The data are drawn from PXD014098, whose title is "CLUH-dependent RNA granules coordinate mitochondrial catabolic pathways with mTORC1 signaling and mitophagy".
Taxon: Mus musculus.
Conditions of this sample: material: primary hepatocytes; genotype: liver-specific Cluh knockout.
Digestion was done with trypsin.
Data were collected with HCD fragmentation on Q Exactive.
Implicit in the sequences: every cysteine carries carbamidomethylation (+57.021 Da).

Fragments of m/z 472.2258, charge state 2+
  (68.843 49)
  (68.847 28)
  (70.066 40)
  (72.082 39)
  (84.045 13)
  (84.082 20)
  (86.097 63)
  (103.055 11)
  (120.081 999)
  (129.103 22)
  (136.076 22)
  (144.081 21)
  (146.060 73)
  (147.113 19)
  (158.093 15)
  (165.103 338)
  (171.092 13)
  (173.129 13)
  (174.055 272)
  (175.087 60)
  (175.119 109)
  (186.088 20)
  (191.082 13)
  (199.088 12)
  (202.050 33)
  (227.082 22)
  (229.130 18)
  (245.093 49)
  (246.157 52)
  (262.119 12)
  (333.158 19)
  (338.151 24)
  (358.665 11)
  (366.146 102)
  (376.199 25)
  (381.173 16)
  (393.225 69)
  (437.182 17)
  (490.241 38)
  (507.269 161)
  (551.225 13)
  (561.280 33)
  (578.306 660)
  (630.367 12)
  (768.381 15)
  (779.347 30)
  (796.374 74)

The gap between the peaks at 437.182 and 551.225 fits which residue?
Subtraction gives 114.043, which matches the residue mass of asparagine (N) (114.043).

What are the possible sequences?
#1 FW[Dioxidation]ANFAR (prob. 90%)

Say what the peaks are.
imm. F 120.081
y1-NH3 158.093
y1 175.119
AN internal 186.088
y2-NH3 229.130
y2 246.157
NF internal 262.119
ANF internal 333.158
a2 338.151
b2 366.146
y3-NH3 376.199
y3 393.225
b3 437.182
y4-NH3 490.241
y4 507.269
b4 551.225
y5-NH3 561.280
y5 578.306
y6-NH3 779.347
y6 796.374